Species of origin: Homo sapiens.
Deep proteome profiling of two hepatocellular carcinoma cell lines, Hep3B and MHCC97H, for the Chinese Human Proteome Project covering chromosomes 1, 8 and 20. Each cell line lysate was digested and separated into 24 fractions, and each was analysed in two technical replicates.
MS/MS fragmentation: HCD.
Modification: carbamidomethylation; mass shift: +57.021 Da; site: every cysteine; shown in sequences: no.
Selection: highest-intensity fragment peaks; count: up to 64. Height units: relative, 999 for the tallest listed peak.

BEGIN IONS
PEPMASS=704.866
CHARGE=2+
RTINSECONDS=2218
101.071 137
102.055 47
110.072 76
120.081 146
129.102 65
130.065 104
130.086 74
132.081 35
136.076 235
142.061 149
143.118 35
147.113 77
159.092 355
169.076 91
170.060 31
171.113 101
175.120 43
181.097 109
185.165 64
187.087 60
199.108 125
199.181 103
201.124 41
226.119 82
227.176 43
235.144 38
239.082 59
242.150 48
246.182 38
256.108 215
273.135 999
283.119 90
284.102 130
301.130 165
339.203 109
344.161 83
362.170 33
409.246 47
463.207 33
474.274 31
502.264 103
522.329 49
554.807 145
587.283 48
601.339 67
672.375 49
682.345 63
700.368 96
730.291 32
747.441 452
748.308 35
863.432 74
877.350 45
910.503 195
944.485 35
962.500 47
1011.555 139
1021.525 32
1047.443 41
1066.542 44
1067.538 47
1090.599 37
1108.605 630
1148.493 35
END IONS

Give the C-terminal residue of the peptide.
K = lysine.

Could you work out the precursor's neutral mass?
1407.717 Da, found by subtracting 1.00728 from the m/z and multiplying the difference by 2.

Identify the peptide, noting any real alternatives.
NWPTYPQLYVK 99%

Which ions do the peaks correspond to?
ion	m/z
imm(Q)	101.071
y1-H2O	129.102
y1-NH3	130.086
imm(Y)	136.076
y1	147.113
imm(W)	159.092
PT-CO internal	171.113
PT-H2O internal	181.097
PT internal	199.108
PQ internal	226.119
QL internal	242.150
y2	246.182
a2	273.135
b2-H2O	283.119
b2-NH3	284.102
b2	301.130
PQL internal	339.203
PTY-H2O internal	344.161
PTY internal	362.170
y3	409.246
YPQL internal	502.264
y4	522.329
y9++	554.807
PTYPQ internal	587.283
PQLYV internal	601.339
PTYPQL internal	700.368
y6	747.441
y7	910.503
y8	1011.555
y9-H2O	1090.599
y9	1108.605